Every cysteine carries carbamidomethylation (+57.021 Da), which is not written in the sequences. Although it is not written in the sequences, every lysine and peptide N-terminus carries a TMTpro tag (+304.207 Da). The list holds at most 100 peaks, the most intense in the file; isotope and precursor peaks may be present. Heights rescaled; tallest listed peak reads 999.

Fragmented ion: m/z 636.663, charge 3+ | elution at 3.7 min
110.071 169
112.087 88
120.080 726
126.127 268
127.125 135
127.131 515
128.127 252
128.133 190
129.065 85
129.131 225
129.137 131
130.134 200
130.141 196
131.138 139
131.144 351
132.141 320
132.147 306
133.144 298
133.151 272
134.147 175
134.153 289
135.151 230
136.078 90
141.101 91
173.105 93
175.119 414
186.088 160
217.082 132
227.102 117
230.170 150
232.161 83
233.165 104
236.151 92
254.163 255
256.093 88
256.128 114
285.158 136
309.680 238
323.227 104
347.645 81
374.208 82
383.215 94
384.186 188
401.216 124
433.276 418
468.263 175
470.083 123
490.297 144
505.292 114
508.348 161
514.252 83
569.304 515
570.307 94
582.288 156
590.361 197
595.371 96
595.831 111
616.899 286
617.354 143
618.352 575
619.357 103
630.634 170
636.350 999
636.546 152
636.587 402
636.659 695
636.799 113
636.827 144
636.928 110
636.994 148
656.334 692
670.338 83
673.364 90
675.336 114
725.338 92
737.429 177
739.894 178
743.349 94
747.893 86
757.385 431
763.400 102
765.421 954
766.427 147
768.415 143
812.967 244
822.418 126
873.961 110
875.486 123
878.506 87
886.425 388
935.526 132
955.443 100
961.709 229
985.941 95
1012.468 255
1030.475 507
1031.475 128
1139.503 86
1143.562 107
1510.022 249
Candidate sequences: {"QGQFLGSETSPAPER": "confident, 99%"}
Modified residues: only the fixed ones; Formula: C76[13C]7H131N21[15N]2O28; Monoisotopic mass: 1906.9709 Da; Share of listed intensity explained: 60%; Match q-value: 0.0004; From protein: Inositol-trisphosphate 3-kinase B (ITPKB, P27987); Protein positions: 346-360; Precursor neutral mass: 1906.967 Da
Peak labels:
765.421	b4
120.080	immonium F
656.334	y6
618.352	b3
127.131	reporter
569.304	y5
1030.475	y10
757.385	y7
433.276	b1
175.119	y1
886.425	y8
131.144	reporter
132.141	reporter
132.147	reporter
133.144	reporter
134.153	reporter
133.151	reporter
126.127	reporter
1012.468	y10-H2O
128.127	reporter
135.151	reporter
129.131	reporter
130.134	reporter
590.361	a3
130.141	reporter
128.133	reporter
384.186	y3-NH3
737.429	a4
134.147	reporter
186.088	GQ internal
766.427	b4 isotope
490.297	b2
131.138	reporter
285.158	y5 2+
127.125	reporter
217.082	SE internal
935.526	b6
129.137	reporter
1031.475	y10 isotope
401.216	y3
227.102	PE internal
256.128	SPA internal
1143.562	y11
619.357	b3 isotope
955.443	y9-H2O
570.307	y5 isotope
112.087	immonium R-NH3
878.506	b5

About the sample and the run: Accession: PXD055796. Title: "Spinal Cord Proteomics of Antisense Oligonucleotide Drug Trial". Source organism: Homo sapiens. Conditions of this sample: run type: fraction series; material: spinal cord tissue; extract: high-pH reversed-phase peptide fraction; fraction: 57. The enzyme used for digestion was trypsin. The instrument in this experiment was Orbitrap Astral; ions were fragmented by HCD.